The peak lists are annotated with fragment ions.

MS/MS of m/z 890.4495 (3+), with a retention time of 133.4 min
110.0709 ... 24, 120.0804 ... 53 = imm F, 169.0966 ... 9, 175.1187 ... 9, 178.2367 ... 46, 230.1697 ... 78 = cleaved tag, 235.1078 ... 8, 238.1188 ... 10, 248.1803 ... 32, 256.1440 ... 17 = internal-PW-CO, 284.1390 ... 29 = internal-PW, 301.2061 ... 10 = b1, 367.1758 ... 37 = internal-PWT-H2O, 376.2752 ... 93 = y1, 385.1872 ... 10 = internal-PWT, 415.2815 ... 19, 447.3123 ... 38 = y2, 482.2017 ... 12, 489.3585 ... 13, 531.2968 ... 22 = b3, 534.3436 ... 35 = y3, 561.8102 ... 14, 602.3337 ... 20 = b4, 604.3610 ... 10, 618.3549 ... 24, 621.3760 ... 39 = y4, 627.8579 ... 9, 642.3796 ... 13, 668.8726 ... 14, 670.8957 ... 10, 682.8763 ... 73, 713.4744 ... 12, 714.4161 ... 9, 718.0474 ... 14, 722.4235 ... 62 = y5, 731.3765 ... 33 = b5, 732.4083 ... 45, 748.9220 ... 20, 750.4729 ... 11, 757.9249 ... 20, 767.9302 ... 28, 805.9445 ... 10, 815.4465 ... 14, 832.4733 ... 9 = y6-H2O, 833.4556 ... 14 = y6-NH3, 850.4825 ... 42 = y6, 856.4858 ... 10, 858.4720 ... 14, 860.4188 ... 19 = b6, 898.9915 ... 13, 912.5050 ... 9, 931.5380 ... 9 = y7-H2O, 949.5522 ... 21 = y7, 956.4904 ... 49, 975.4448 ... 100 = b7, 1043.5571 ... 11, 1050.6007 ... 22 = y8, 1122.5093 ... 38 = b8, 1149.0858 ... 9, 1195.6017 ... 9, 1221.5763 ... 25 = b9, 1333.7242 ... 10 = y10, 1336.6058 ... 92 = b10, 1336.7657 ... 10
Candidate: [TMT6plex]-ATEAEEDFVDPWTVQTSSAK[TMT6plex] (very high, 99%)
Mods: a TMT 6/10/11-plex tag on the N-terminus and a TMT 6/10/11-plex tag on K20
Molecular formula: C112[13C]8H183N25[15N]2O41
Monoisotopic mass: 2668.3274 Da
Cleavages seen: 17 of 19
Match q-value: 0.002
Protein match: Tryptophan--tRNA ligase, cytoplasmic (WARS1, A0ABI7XNA1)
Measured neutral mass: 2668.327 Da
Specificity: one end was not made by the enzyme
Order taken from the database: T2-E3, P11-W12

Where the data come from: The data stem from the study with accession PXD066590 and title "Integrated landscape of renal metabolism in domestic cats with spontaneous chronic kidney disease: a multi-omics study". Taxonomy: Felis catus. Proteolysis: trypsin. Measured on Orbitrap Fusion Lumos.